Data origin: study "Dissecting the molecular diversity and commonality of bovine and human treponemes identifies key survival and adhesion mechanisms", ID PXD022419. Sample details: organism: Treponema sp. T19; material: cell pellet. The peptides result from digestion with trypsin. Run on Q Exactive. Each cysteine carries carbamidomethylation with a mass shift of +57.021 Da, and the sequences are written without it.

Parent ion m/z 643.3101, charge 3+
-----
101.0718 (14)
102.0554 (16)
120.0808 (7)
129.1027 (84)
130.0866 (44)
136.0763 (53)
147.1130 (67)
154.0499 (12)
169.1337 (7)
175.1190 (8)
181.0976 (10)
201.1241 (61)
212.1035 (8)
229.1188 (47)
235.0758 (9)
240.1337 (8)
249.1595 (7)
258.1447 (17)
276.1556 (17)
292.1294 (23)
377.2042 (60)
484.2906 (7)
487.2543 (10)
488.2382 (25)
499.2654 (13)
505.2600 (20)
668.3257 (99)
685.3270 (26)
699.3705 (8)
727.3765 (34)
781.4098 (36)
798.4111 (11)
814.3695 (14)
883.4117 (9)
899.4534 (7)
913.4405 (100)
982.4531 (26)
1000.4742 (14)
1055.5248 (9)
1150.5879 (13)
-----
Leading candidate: VEVRNEADSM[Oxidation]IYQTEK (0.99)
Modifications: oxidation on M10; Matched intensity: 86%; Backbone bonds with an ion: 12 of 15; Protein: Chaperone protein DnaK (dnaK, A0AA87TFF2); Position in protein: 526-541
Annotated peaks: immonium Q 101.0718; immonium E 102.0554; y1-H2O 129.1027; y1-NH3 130.0866; immonium Y 136.0763; y1 147.1130; a2 201.1241; b2 229.1188; internal SM[Oxidation] 235.0758; y2-H2O 258.1447; y2 276.1556; internal YQ 292.1294; y3 377.2042; b4 484.2906; y4-H2O 487.2543; y4-NH3 488.2382; internal EVRN 499.2654; y4 505.2600; y5 668.3257; b6 727.3765; y6 781.4098; b7 798.4111; b8 913.4405; b9-H2O 982.4531; b9 1000.4742